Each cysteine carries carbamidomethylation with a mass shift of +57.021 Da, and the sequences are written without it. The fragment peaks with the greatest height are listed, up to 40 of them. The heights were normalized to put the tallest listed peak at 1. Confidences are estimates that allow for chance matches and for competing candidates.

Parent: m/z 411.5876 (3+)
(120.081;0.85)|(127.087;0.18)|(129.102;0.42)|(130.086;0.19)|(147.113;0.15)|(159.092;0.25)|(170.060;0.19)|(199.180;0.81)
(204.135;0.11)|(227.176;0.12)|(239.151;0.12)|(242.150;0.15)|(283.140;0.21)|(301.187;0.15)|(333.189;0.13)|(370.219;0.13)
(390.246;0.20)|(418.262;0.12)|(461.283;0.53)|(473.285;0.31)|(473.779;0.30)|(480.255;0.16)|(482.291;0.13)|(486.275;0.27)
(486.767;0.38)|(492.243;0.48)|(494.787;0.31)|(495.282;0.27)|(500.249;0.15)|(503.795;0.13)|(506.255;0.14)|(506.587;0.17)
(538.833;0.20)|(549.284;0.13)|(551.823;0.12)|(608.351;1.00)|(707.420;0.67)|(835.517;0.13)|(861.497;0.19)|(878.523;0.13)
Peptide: [Carbamyl]-IIQKVFASRK (0.90)
PTMs: carbamylation on the N-terminus | Molecular formula: C56H97N17O14 | Calculated mass: 1231.7401 Da | Precursor mass error: +0.7 ppm | Intensity explained: 50% | Backbone bonds with an ion: 8 of 9 | Order not shown by the fragments: S8-R9
Fragment annotation: 147.113 y1 | 390.246 y3 | 461.283 y4 | 608.351 y5 | 707.420 y6 | 835.517 y7 | 418.262 y7(2+) | 482.291 y8(2+) | 538.833 y9(2+) | 130.086 y1-17 | 473.285 y8-18(2+) | 473.779 y8-17(2+) | 129.102 a1 | 242.150 internal-IQ | 120.081 immonium F

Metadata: The protein sample was treated with trypsin for digestion. These are HCD spectra acquired on Orbitrap Exploris 480.